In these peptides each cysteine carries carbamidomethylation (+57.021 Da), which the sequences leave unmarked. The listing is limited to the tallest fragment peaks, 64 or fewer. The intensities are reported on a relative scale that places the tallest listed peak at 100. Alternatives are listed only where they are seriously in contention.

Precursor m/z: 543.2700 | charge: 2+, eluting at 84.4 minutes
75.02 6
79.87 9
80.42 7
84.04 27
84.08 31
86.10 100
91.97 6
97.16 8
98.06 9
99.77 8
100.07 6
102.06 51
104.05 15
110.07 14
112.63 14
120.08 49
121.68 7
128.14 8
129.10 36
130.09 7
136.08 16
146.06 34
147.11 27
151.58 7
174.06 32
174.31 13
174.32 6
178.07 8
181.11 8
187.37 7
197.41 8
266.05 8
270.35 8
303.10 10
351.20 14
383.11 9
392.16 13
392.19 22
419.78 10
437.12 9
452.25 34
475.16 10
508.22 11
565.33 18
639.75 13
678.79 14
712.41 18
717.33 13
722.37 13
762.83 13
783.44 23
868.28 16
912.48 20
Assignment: [Acetyl]-MEAFLTGFK (0.99)
Formula: C51H76N10O14S | Calculated mass: 1084.5263 Da | Intensity explained: 62% | Bond coverage: 7 of 8 | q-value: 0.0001 | From protein: Replication factor C / DNA polymerase III gamma-tau subunit, putative (G4LY44) | Organism: Schistosoma mansoni | Measured neutral mass: 1084.525 Da | Order taken from the database: G7-F8
Explained peaks: 84.04 is immonium E-H2O, 84.08 is immonium K-NH3, 86.10 is immonium L/I, 102.06 is immonium E, 104.05 is immonium M, 120.08 is immonium F, 129.10 is y1-H2O, 130.09 is y1-NH3, 146.06 is a1, 147.11 is y1, 174.06 is b1, 303.10 is b2, 351.20 is y3, 452.25 is y4, 565.33 is y5, 712.41 is y6, 717.33 is b6-H2O, 783.44 is y7, 912.48 is y8

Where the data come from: Sampled organism(s): Schistosoma mansoni. Sample conditions: material: esophageal fragment; time: adult, 45 days after mouse infection. The proteins underwent trypsin digestion.